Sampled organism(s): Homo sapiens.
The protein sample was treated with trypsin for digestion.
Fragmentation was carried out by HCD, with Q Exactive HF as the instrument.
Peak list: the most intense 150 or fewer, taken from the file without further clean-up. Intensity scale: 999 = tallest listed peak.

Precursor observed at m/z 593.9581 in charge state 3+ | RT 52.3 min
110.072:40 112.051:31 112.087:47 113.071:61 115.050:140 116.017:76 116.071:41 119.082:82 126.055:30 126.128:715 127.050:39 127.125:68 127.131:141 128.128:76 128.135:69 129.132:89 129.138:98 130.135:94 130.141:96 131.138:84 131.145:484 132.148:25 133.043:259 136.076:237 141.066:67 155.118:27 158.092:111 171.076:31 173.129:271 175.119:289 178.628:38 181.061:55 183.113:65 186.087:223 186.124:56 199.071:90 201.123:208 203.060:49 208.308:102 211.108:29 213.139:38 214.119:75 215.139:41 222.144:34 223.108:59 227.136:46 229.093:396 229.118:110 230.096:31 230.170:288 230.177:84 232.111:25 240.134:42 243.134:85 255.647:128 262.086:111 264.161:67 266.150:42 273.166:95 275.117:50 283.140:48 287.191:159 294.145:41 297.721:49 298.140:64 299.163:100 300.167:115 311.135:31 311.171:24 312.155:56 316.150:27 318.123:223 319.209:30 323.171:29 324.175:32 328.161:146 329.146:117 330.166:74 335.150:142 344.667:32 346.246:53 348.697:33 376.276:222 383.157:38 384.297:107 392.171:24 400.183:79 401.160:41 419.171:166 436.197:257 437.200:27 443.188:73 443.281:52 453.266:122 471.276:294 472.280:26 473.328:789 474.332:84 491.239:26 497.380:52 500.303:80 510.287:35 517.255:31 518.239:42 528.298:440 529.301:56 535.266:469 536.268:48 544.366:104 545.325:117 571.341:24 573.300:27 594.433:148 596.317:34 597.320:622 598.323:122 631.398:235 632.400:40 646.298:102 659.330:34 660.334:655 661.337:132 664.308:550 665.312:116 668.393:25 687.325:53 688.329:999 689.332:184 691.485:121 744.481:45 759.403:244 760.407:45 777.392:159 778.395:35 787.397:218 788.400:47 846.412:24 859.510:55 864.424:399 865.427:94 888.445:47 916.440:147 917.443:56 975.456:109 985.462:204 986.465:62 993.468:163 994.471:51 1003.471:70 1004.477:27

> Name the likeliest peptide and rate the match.
[TMT6plex]-GPSGC[Carbamidomethyl]VESLEVTC[Carbamidomethyl]R
How sure: 99%

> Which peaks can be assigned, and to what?
112.087 imm(R-NH3), 126.128 tag reporter, 127.125 tag reporter, 127.131 tag reporter, 128.128 tag reporter, 128.135 tag reporter, 129.132 tag reporter, 129.138 tag reporter, 130.135 tag reporter, 130.141 tag reporter, 131.138 tag reporter, 131.145 tag reporter, 132.148 tag reporter M+1, 133.043 imm(C(cam)), 158.092 y1-NH3, 173.129 int(SL-CO), 175.119 y1, 183.113 int(SL-H2O), 201.123 int(SL), 211.108 int(VE-H2O), 215.139 int(LE-CO), 229.118 int(VE), 230.170 cleaved tag, 243.134 int(LE), 262.086 int(TC[Carbamidomethyl]), 287.191 b1, 298.140 int(VES-H2O), 312.155 int(ESL-H2O), 316.150 int(VES), 318.123 y2-NH3, 330.166 int(ESL), 335.150 y2, 419.171 y3-NH3, 436.197 y3, 437.200 y11 3+, 443.281 a3, 453.266 b3-H2O, 471.276 b3, 472.280 b3 M+1, 500.303 a4, 510.287 b4-H2O, 517.255 y4-H2O, 518.239 y4-NH3, 528.298 b4, 529.301 b4 M+1, 535.266 y4, 536.268 y4 M+1, 646.298 y5-H2O, 660.334 a5, 661.337 a5 M+1, 664.308 y5, 665.312 y5 M+1, 688.329 b5, 689.332 b5 M+1, 759.403 a6, 760.407 a6 M+1, 777.392 y6, 778.395 y6 M+1, 787.397 b6, 788.400 b6 M+1, 846.412 y7-H2O, 864.424 y7, 865.427 y7 M+1, 888.445 a7, 916.440 b7, 917.443 b7 M+1, 975.456 y8-H2O, 985.462 b8-H2O, 986.465 b8-H2O M+1, 993.468 y8, 994.471 y8 M+1, 1003.471 b8, 1004.477 b8 M+1